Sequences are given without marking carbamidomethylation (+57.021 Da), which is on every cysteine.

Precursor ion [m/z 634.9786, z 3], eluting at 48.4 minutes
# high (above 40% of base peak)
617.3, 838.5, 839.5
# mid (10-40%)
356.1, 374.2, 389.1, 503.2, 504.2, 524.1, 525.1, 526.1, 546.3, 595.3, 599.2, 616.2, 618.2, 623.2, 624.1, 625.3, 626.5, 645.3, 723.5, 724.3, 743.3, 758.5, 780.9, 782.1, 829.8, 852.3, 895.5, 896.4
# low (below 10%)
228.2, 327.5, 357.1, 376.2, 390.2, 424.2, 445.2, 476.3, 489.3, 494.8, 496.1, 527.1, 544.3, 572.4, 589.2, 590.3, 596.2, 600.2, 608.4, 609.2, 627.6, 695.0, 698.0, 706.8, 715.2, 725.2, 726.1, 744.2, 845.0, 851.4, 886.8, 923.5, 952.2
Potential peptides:
* LNDDGTVHVLNETFSGGK: 0.99
Modifications: none
Calculated monoisotopic mass: 1901.9119 Da
Error: +1.1 ppm
Share of listed intensity explained: 30%
Cleavages seen: 9 of 17
Precursor neutral mass: 1901.914 Da
Stretches of unproven order: L10-K18
Identified fragments:
y13(2+): 695.0
y14(2+): 723.5
y15(2+): 780.9
y16(2+): 838.5
y17(2+): 895.5
b2: 228.2
b6: 616.2
b7: 715.2
b8: 852.3
b9(2+): 476.3
b6-17: 599.2
b12-18(2+): 645.3

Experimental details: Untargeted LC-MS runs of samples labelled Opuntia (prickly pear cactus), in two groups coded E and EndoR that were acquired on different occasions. Digestion protease: trypsin. Ions fragmented via CID. Fragment masses are of low resolution, good to about 0.5 m/z.